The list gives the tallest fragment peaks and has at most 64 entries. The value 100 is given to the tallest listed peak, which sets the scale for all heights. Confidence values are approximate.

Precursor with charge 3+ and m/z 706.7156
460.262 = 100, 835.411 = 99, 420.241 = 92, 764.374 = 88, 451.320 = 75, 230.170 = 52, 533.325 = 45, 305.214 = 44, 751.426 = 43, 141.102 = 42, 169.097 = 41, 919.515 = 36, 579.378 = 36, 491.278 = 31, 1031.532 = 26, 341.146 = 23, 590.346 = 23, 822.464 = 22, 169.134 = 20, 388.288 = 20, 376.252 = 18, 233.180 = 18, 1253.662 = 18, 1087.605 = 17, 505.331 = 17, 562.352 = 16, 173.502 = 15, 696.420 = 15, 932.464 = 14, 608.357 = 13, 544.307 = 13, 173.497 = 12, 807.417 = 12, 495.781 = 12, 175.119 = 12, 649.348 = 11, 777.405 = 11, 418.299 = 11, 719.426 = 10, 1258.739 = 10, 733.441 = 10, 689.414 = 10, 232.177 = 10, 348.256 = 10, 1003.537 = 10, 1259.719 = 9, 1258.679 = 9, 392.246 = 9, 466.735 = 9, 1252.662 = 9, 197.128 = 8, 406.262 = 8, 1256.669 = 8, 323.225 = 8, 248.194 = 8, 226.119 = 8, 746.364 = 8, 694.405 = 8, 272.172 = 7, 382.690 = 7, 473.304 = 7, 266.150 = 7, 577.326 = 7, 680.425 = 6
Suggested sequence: [TMTpro]-ADTGDAPVPAPAGDQK[TMTpro]
Confidence in the match: high
PTMs: a TMTpro tag on the N-terminus and a TMTpro tag on K16
Molecular formula: C79[13C]14H150N20[15N]4O31
Explained intensity: 63%
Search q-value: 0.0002
From protein: Nucleobindin-1 (Nucb1, Q63083)
Location: 420-435
Precursor neutral mass: 2117.125 Da
Order not fixed by the main ion series: T3-G4
Peak assignments:
141.102,int. AP-CO
169.097,int. AP
169.134,int. PV-CO
197.128,int. PV
226.119,int. PAG
266.150,int. PAP
305.214,intact tag
341.146,int. GDAP
348.256,a1
376.252,b1
451.320,y1
460.262,y6 2+
491.278,b2
495.781,y7 2+
544.307,y8 2+
562.352,y2-NH3
579.378,y2
649.348,b4
694.405,y3
746.364,b5-H2O
751.426,y4
764.374,b5
807.417,a6
822.464,y5
835.411,b6
919.515,y6
932.464,b7
1003.537,a8
1031.532,b8
1087.605,y8

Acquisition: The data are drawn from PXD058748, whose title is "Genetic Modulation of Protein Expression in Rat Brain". This sample is of Rattus norvegicus origin. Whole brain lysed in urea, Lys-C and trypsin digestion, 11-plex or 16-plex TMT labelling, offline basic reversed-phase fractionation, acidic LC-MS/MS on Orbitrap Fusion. Experimental condition: material: whole brain. Digested with trypsin. Peptides were fragmented with HCD and the spectra were recorded on Orbitrap Fusion.